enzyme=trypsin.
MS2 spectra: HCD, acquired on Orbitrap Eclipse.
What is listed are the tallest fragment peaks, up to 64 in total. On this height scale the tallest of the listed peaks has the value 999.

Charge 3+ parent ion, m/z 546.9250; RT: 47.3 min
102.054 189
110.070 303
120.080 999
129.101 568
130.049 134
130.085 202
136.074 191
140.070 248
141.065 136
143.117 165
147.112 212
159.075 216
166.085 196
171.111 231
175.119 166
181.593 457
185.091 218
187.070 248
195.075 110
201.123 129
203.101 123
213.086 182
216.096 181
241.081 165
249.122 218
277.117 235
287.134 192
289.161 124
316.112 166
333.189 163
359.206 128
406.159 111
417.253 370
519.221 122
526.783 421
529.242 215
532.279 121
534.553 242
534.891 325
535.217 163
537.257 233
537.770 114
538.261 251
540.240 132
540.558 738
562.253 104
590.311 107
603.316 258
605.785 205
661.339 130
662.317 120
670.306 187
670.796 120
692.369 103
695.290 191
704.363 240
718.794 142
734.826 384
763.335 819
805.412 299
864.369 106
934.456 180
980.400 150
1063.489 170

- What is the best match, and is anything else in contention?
  LGQ(deam)EFEETTADNRK (0.98)

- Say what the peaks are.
  120.080,imm F
763.335,y(13)++
129.101,y(1)-H2O
734.826,y(12)++
417.253,y(3)
805.412,y(7)
603.316,y(5)
704.363,y(6)
171.111,b(2)
147.112,y(1)
605.785,y(10)++
130.085,y(1)-NH3
102.054,imm E
670.306,y(11)++
934.456,y(8)
1063.489,y(9)
316.112,internal GQ(deam)E
143.117,a(2)
532.279,y(4)
406.159,internal Q(deam)EF